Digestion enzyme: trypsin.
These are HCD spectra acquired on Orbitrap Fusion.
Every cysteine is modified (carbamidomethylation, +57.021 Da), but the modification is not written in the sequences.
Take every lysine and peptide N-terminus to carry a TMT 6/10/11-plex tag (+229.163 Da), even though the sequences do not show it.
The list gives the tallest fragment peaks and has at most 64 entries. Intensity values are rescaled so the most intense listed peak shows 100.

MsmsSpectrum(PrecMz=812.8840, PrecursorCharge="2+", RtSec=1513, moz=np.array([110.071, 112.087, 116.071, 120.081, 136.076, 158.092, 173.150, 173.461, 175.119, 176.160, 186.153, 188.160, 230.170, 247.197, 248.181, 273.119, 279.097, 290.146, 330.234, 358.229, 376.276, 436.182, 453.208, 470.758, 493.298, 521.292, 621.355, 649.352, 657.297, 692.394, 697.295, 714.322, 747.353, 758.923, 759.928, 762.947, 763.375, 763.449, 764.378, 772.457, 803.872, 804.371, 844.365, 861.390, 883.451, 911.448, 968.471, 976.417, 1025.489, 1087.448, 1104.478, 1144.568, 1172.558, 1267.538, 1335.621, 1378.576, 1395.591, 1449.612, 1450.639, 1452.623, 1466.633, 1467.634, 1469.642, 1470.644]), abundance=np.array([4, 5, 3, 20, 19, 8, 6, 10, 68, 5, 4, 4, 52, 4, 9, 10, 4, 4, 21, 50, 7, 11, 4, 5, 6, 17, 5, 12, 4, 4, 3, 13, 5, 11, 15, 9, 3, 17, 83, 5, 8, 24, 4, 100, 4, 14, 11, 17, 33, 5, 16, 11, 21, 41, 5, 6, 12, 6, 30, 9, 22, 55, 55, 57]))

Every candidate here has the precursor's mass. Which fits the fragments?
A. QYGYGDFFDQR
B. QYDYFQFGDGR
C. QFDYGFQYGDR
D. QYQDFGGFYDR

D, QYQDFGGFYDR. b and y ion matches: 6 for A, 6 for B, 6 for C and 19 for D.

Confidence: confident, 99%
What each peak is:
| m/z | ion |
|---|---|
| 175.119 | y1 |
| 290.146 | y2 |
| 453.208 | y3 |
| 657.297 | y5 |
| 714.322 | y6 |
| 861.390 | y7 |
| 976.417 | y8 |
| 1104.478 | y9 |
| 1267.538 | y10 |
| 358.229 | b1 |
| 521.292 | b2 |
| 649.352 | b3 |
| 764.378 | b4 |
| 911.448 | b5 |
| 968.471 | b6 |
| 1025.489 | b7 |
| 1172.558 | b8 |
| 1335.621 | b9 |
| 1450.639 | b10 |
| 158.092 | y1-NH3 |
| 273.119 | y2-NH3 |
| 436.182 | y3-NH3 |
| 697.295 | y6-NH3 |
| 844.365 | y7-NH3 |
| 1087.448 | y9-NH3 |
| 747.353 | b4-NH3 |
| 330.234 | a1 |
| 493.298 | a2 |
| 621.355 | a3 |
| 883.451 | a5 |
| 1144.568 | a8 |
| 803.872 | parent-H2O++ |
| 804.371 | parent-NH3++ |
| 279.097 | YD internal |
| 112.087 | Imm-R-NH3 |
| 120.081 | Imm-F |
| 136.076 | Imm-Y |
| 230.170 | cleaved tag |